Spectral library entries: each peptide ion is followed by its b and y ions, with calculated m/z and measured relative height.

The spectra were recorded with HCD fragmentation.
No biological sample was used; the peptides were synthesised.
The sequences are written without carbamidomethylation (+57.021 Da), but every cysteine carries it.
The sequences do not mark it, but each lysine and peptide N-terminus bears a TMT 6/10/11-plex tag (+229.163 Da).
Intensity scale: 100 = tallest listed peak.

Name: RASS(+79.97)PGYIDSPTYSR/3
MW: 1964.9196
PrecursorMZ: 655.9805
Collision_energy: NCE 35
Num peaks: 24
175.119 33 y1
193.639 9 b1++
229.158 5 b2++
262.151 7 y2
272.674 18 b3++
312.161 10 y5++
356.173 9 b4++
386.271 4 b1
425.214 5 y3
433.210 12 b6++
457.308 3 b2
514.742 18 b7++
526.262 9 y4
544.340 5 b3
623.315 100 y5
628.301 7 y11++
628.797 24 b9++
710.347 100 y6
825.374 63 y7
938.458 23 y8
1101.521 8 y9
1158.543 8 y10
1255.595 29 y11
1256.587 47 b9

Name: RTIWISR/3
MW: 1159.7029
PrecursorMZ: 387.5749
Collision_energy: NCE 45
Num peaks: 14
175.119 100 y1
193.639 26 b1++
244.163 21 b2++
262.151 48 y2
300.705 6 b3++
375.235 51 y3
386.271 7 b1
393.745 4 b4++
487.319 11 b2
561.314 34 y4
600.403 7 b3
674.398 7 y5
775.446 7 y6
786.482 2 b4

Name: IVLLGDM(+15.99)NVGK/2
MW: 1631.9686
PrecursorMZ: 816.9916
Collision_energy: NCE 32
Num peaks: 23
343.254 92 b1
376.276 23 y1
433.297 52 y2
442.323 90 b2
532.366 15 y3
539.792 2 y8++
555.407 100 b3
596.334 3 y9++
645.868 1 y10++
646.409 17 y4
668.491 70 b4
725.512 15 b5
793.444 21 y5
840.539 57 b6
908.471 7 y6
965.492 37 y7
987.575 5 b7
1078.576 21 y8
1101.618 6 b8
1191.661 20 y9
1200.686 12 b9
1257.707 3 b10
1290.729 20 y10

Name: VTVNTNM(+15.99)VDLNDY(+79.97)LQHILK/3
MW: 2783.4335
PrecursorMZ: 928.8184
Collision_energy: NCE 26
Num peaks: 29
329.239 20 b1
370.255 42 y4++
376.276 58 y1
430.286 7 b2
434.284 10 y5++
489.360 100 y2
490.826 16 y6++
529.355 22 b3
602.444 50 y3
612.341 32 y7++
643.398 18 b4
669.855 10 y8++
726.876 35 y9++
739.503 56 y4
744.445 7 b5
783.418 79 y10++
840.932 25 y11++
858.488 13 b6
867.561 22 y5
980.645 11 y6
1005.524 9 b7
1071.529 10 y15++
1092.006 40 b16++
1104.592 18 b8
1148.548 30 b17++
1205.090 19 b18++
1219.619 25 b9
1228.608 12 y18++
1332.703 22 b10

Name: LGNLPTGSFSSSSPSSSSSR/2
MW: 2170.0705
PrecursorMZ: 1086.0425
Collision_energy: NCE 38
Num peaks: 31
175.119 16 y1
262.151 4 y2
343.254 28 b1
349.183 4 y3
400.276 19 b2
436.215 5 y4
514.319 100 b3
523.247 4 y5
610.279 2 y6
627.403 48 b4
707.332 16 y7
724.456 2 b5
794.364 7 y8
825.503 4 b6
881.396 5 y9
882.525 4 b7
968.428 6 y10
969.557 4 b8
1055.460 7 y11
1116.625 2 b9
1202.528 4 y12
1203.657 2 b10
1289.560 3 y13
1290.689 2 b11
1346.582 6 y14
1377.721 2 b12
1447.630 3 y15
1464.753 2 b13
1544.682 25 y16
1657.766 2 y17
1828.831 2 y19

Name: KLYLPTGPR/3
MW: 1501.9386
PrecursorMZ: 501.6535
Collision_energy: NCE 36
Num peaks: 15
175.119 35 y1
215.624 1 y4++
294.218 31 b1++
350.760 47 b2++
430.241 38 y4
432.291 100 b3++
537.360 54 b5++
587.428 10 b1
640.378 95 y6
664.921 8 b8++
700.512 7 b2
803.441 22 y7
863.576 11 b3
916.525 22 y8
1073.712 4 b5

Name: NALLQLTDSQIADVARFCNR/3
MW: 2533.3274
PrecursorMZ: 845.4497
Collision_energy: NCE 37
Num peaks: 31
175.119 24 y1
289.162 5 y2
344.213 33 b1
376.685 2 y5++
412.203 7 y6++
415.250 44 b2
449.193 6 y3
461.737 100 y7++
519.251 4 y8++
528.334 64 b3
554.769 2 y9++
596.261 16 y4
611.311 4 y10++
641.418 51 b4
675.341 3 y11++
718.857 85 y12++
769.477 53 b5
776.370 5 y13++
826.894 8 y14++
882.561 16 b6
883.436 4 y15++
922.468 13 y7
947.465 7 y16++
983.609 6 b7
1004.007 13 y17++
1037.495 2 y8
1060.549 10 y18++
1096.068 11 y19++
1098.636 16 b8
1180.615 9 b19++
1185.668 3 b9

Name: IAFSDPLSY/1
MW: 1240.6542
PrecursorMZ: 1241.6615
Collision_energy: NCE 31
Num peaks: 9
343.254 15 b1
414.291 18 b2
479.250 4 y4
561.360 15 b3
648.392 10 b4
763.419 100 b5
860.472 4 b6
973.556 10 b7
1060.588 6 b8

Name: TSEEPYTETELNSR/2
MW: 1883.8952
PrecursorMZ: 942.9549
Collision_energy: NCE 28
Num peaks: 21
175.119 13 y1
262.151 4 y2
331.218 29 b1
376.194 4 y3
418.250 14 b2
489.278 39 y4
547.292 42 b3
618.321 4 y5
676.335 100 b4
719.368 22 y6
773.388 4 b5
848.411 7 y7
936.451 13 b6
949.458 10 y8
1037.499 8 b7
1166.542 15 b8
1209.575 75 y10
1338.617 19 y11
1396.632 19 b10
1467.660 4 y12
1509.716 7 b11

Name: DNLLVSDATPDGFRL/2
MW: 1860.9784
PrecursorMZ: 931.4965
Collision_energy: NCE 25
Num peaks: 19
345.197 21 b1
459.240 11 b2
492.293 100 y4
572.324 17 b3
685.408 23 b4
704.373 15 y6
784.477 33 b5
805.420 6 y7
865.949 34 b14++
871.509 6 b6
876.457 76 y8
986.536 62 b7
1057.573 6 b8
1078.516 20 y10
1158.620 19 b9
1177.585 15 y11
1290.669 9 y12
1370.700 49 b11
1517.796 9 y14

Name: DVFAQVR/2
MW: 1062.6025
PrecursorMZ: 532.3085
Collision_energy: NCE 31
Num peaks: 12
175.119 94 y1
274.187 5 y2
345.197 56 b1
402.246 2 y3
444.266 25 b2
473.283 10 y4
591.334 48 b3
620.352 20 y5
662.371 53 b4
719.420 71 y6
790.430 100 b5
889.498 37 b6

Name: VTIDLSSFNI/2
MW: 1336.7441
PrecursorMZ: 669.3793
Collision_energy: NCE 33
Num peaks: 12
132.102 5 y1
246.145 41 y2
329.239 10 b1
393.213 3 y3
430.286 11 b2
543.370 17 b3
658.397 100 b4
771.481 46 b5
858.513 43 b6
945.545 46 b7
1092.614 10 b8
1206.657 5 b9

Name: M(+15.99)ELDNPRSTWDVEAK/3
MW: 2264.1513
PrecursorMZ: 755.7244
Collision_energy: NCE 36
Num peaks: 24
376.276 27 y1
377.206 4 b1
447.313 39 y2
506.248 3 b2
551.282 2 b7++
576.355 26 y3
619.332 3 b3
660.859 2 y9++
675.424 72 y4
709.385 20 y10++
738.361 2 b10++
766.407 100 y11++
790.451 25 y5
795.875 14 b11++
823.920 7 y12++
845.409 2 b12++
848.402 12 b5
880.462 13 y13++
909.930 2 b13++
944.984 19 y14++
976.530 13 y6
1077.578 8 y7
1164.610 15 y8
1889.890 2 b14